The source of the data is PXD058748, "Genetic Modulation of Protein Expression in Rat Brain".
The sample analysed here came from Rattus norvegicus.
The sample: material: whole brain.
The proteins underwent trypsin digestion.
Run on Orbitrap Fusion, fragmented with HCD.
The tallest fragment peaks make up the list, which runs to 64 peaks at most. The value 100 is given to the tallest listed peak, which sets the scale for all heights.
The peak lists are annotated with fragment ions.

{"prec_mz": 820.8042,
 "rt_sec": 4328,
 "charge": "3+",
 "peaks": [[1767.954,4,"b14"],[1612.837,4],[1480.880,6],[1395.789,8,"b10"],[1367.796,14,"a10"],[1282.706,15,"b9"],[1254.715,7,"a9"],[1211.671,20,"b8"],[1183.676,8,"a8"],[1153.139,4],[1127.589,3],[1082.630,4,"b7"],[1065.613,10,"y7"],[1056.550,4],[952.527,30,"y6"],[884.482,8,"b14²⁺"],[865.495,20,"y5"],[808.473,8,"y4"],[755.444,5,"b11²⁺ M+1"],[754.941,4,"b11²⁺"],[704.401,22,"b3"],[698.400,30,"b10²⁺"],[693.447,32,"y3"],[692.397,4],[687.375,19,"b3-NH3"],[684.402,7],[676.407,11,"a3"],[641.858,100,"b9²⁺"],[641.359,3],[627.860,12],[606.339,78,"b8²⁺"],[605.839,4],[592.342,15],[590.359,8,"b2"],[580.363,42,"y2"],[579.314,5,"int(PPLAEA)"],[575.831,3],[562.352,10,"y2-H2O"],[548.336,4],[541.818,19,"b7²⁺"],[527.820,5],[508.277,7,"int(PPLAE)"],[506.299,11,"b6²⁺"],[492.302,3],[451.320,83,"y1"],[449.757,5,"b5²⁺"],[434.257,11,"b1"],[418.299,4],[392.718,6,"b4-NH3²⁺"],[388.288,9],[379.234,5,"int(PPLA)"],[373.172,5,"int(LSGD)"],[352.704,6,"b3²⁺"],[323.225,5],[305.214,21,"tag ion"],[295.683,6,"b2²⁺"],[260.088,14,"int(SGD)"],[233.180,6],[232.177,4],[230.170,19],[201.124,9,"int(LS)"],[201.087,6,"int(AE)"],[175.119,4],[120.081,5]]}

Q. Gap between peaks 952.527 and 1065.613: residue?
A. The two peaks differ by 113.086; this matches leucine or isoleucine (L/I), residue mass 113.084.

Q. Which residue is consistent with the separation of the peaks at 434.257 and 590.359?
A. The difference is 156.102, which corresponds to arginine (R), residue mass 156.101.

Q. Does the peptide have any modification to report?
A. Yes, report a TMTpro tag on the N-terminus and a TMTpro tag on K17.

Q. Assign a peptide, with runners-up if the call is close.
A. [TMTpro]-ERNPPLAEALLSGDLEK[TMTpro] [99%]

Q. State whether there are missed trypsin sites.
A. Cleavage was missed after R2, for a total of 1.

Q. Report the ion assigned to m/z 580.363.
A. It is y2 at m/z 580.363: the last 2 residues (EK), charge 1+.

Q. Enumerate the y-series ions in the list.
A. y1, y2, y3, y4, y5, y6 and y7.